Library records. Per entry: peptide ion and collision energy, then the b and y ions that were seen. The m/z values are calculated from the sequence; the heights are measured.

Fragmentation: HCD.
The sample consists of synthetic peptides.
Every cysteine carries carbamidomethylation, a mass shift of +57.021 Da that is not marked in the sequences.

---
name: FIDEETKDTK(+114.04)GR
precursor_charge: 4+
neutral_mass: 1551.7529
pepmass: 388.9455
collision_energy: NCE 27
mzs: [175.119,232.140,261.160,288.167,307.170,376.187,409.728,431.541,460.251,469.235,474.278,489.724,505.229,524.773,575.326,589.294,646.807,690.353,818.448,919.496]
intensities: [6,57,30,13,2,14,19,4,48,4,9,5,6,38,17,28,100,39,7,4]
ion: ["y1","y2","b2","y4^2","y7^3","b3","y6^2","y10^3","y7^2","y11^3","y3","b8^2","b4","y8^2","y4","y9^2","y10^2","y5","y6","y7"]

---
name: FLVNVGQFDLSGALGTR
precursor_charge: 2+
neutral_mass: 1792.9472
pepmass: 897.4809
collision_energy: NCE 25
mzs: [175.119,261.160,333.188,360.228,446.272,474.271,517.309,573.340,574.331,630.361,660.849,661.363,717.870,758.420,767.405,774.447,823.947,889.474,905.488,1020.515,1036.542,1133.599,1164.601,1220.631,1221.622,1320.691,1348.690,1434.734,1533.802]
intensities: [2,27,10,8,8,19,3,21,9,2,4,16,9,4,11,9,2,20,3,2,28,2,15,3,100,17,1,25,7]
ion: ["y1","b2","y3","b3","y4","b4","y5","b5","y6","b6","y13^2","y7","y14^2","b7","y15^2","y8","y16^2","y9","b8","b9","y10","b10","y11","b11","y12","y13","b13","y14","y15"]

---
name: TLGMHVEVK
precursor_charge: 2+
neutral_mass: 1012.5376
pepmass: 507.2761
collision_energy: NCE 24
mzs: [147.113,215.139,246.181,272.160,306.179,371.699,375.224,400.210,456.752,474.292,540.260,611.351,639.328,742.392,768.371,799.413,867.439]
intensities: [16,25,22,9,2,2,2,33,14,6,2,14,2,8,24,100,8]
ion: ["y1","b2","y2","b3","y5^2","y6^2","y3","y7^2","y8^2","y4","b5","y5","b6","y6","b7","y7","b8"]

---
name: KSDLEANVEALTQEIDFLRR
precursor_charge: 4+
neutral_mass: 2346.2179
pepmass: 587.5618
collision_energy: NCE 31
mzs: [175.119,296.190,322.666,331.161,379.688,393.216,410.245,429.222,444.245,474.767,493.743,538.796,573.288,589.320,591.373,644.325,645.862,681.380,706.399,745.902,758.368,795.436,852.457,857.436,986.479,1057.516]
intensities: [8,4,2,2,3,2,4,3,6,6,1,14,18,56,13,16,40,100,1,82,36,14,3,13,3,3]
ion: ["y1","y4^2","b6^2","b3","b7^2","y9^3","y6^2","b8^2","b4","y7^2","b9^2","y8^2","b5","y9^2","y4","b6","y10^2","y11^2","y5","y12^2","b7","y13^2","y14^2","b8","b9","b10"]

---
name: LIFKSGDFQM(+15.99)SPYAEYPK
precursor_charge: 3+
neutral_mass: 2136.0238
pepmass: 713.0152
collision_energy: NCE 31
mzs: [147.113,227.175,244.166,374.244,385.690,407.229,434.216,477.732,518.777,536.271,589.371,592.294,607.309,761.419,770.372,867.425,882.401,908.488,954.457,955.935,1036.546,1101.492,1270.614]
intensities: [9,53,69,5,1,32,37,6,8,15,2,11,25,12,21,100,5,14,52,20,15,21,3]
ion: ["y1","b2","y2","b3","y6^2","y3","y7^2","y8^2","b9^2","y4","b5","b10^2","y5","b7","y6","y7","y15^2","b8","y8","y16^2","b9","y9","b11"]

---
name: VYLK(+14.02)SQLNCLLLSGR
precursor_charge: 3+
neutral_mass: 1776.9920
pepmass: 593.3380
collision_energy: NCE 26
mzs: [175.119,232.140,263.139,273.174,319.172,329.716,367.216,376.223,409.731,423.758,432.257,466.753,480.779,545.341,560.795,587.324,605.366,617.337,658.425,673.879,701.895,733.424,758.437,818.455,839.969,846.508,932.498,960.551,1120.582,1233.666]
intensities: [1,7,15,3,32,1,3,2,4,2,80,2,12,100,37,2,1,8,32,3,6,12,31,20,10,14,8,15,10,6]
ion: ["y1","y2","b2","y5^2","y3","y6^2","b6^2","b3","y7^2","b7^2","y4","y8^2","b8^2","y5","b9^2","y10^2","b5","b10^2","y6","b11^2","y12^2","b6","y13^2","y7","y14^2","b7","y8","b8","b9","b10"]

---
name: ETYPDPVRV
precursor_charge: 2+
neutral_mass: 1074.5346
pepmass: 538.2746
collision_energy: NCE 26
mzs: [231.098,274.187,341.698,394.161,423.229,470.309,585.336,682.388,845.452]
intensities: [10,4,62,3,28,44,10,100,14]
ion: ["b2","y2","y6^2","b3","y7^2","y4","y5","y6","y7"]